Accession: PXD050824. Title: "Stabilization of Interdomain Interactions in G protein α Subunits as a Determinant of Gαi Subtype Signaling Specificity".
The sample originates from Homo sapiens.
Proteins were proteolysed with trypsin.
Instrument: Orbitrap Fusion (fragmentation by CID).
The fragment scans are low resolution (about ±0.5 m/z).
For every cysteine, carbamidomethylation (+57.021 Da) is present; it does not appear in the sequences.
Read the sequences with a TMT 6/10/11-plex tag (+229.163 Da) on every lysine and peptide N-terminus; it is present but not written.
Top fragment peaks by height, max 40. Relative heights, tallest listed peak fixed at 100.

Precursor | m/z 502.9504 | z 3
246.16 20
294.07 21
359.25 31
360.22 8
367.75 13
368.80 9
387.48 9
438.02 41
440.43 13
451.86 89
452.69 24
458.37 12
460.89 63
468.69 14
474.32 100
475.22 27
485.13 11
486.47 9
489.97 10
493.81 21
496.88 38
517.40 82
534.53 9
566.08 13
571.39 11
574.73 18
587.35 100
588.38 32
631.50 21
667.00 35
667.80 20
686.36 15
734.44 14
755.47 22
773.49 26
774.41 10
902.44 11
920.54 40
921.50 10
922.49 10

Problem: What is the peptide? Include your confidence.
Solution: EVLDSFLDLAR
Posterior probability: 99%
Not ruled out: none found

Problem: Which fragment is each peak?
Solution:
ion	m/z
y2	246.16
y5^2	294.07
y3 or b1	359.25
y6^2	367.75
b5^2	387.48
b6-H2O^2	451.86
b2	458.37
b6^2	460.89
y8^2	468.69
y4	474.32
y4 isotope	475.22
precursor-H2O^3	496.88
b7^2	517.40
b3	571.39
b8^2 or y10^2	574.73
y5	587.35
y5 isotope	588.38
b9^2	631.50
b10^2	667.00
b4	686.36
y6	734.44
b5-H2O	755.47
b5	773.49
b5 isotope	774.41
b6	920.54
b6 isotope	921.50

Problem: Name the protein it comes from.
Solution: Neutral amino acid transporter B(0) (SLC1A5, Q15758), residues 179 to 189.

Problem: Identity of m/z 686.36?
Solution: The peak at m/z 686.36 is assigned to b4, which represents the first 4 residues (EVLD), charge 1+.